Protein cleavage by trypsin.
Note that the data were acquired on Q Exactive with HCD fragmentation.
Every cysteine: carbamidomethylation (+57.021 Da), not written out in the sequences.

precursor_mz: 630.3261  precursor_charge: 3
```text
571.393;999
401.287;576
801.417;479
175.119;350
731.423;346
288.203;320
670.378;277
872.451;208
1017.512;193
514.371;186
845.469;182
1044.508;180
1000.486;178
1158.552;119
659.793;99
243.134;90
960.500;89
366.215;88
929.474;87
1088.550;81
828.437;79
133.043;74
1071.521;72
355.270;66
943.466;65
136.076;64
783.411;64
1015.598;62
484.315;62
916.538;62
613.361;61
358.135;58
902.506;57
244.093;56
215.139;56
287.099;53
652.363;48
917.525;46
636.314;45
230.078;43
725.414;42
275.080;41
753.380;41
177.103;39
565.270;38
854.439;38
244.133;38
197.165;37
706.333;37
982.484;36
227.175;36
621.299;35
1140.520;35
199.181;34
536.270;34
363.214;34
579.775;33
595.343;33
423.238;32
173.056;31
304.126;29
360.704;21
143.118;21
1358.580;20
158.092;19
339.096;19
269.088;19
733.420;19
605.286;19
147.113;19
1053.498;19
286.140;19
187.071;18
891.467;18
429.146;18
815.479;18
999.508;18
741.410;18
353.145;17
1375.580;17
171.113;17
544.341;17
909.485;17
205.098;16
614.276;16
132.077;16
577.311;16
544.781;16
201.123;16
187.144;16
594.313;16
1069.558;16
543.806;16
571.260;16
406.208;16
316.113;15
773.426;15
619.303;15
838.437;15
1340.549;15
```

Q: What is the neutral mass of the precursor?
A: In daltons, 1887.956, from (m/z − 1.00728) × 3.

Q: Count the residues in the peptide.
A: 17 residues.

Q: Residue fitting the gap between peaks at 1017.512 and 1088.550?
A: Taking the difference yields 71.038, in agreement with alanine (A), residue mass 71.037.

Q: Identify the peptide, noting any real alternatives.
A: KLLEEGMAGDNCGLLLR (near certain)

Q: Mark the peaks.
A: y1 = 175.119, y2 = 288.203, y3 = 401.287, y4 = 514.371, y5 = 571.393, y6 = 731.423, y6²⁺ = 366.215, y7 = 845.469, y7²⁺ = 423.238, y8 = 960.500, y9 = 1017.512, y10 = 1088.550, y10²⁺ = 544.781, b3 = 355.270, b4 = 484.315, b5 = 613.361, b6 = 670.378, b7 = 801.417, b8 = 872.451, b9 = 929.474, b10 = 1044.508, b11 = 1158.552, b11²⁺ = 579.775, b12²⁺ = 659.793, b13 = 1375.580, y1-NH3 = 158.092, y7-NH3 = 828.437, y8-NH3 = 943.466, y9-H2O = 999.508, y9-NH3 = 1000.486, y10-NH3 = 1071.521, y10-NH3²⁺ = 536.270, b5-H2O = 595.343, b6-H2O = 652.363, b7-H2O = 783.411, b8-H2O = 854.439, b11-H2O = 1140.520, b11-NH3²⁺ = 571.260, b13-NH3 = 1358.580, a7 = 773.426, int. GL-CO = 143.118, int. GL = 171.113, int. GD = 173.056, int. EG = 187.071, int. LL-CO = 199.181, int. LE-CO = 215.139, int. LL = 227.175, int. DN = 230.078, int. LE = 243.134, int. AGD = 244.093, int. NC = 275.080, int. GDN = 287.099, int. EEG = 316.113, int. AGDN = 358.135, imm C(cam) = 133.043